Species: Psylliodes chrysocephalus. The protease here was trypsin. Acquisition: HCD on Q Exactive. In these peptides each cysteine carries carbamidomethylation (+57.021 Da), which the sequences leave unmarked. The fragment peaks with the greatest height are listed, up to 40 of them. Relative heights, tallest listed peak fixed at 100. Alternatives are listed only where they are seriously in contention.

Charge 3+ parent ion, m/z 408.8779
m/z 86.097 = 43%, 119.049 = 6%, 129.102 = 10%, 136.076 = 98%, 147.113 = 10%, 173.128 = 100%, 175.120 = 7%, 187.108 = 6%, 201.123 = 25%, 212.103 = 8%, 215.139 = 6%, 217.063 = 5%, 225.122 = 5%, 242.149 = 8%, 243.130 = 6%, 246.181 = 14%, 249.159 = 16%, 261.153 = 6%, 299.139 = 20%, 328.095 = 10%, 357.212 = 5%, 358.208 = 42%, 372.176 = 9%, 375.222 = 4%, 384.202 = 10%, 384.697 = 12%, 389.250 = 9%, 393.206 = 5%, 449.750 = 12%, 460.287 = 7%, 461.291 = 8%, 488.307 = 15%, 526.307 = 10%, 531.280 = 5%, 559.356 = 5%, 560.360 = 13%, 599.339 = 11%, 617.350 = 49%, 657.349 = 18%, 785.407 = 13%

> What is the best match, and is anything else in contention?
1) YYIQMHTIR - 0.99

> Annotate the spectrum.
- imm L/I, 86.10
- imm Y, 136.08
- y(1), 175.12
- a(2), 299.14
- y(6)-H2O²⁺, 384.20
- y(6)-NH3²⁺, 384.70
- y(3), 389.25
- y(6)²⁺, 393.21
- y(7)²⁺, 449.75
- y(4), 526.31
- y(8)²⁺, 531.28
- y(5), 657.35
- y(6), 785.41

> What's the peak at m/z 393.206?
m/z 393.206 is due to y(6)²⁺, that is, the last 6 residues (QMHTIR), charge 2+.

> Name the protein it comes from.
Pyruvate dehydrogenase E1 component subunit alpha (PSYICH_LOCUS2013, A0A9P0CGI7), residues 63 to 71.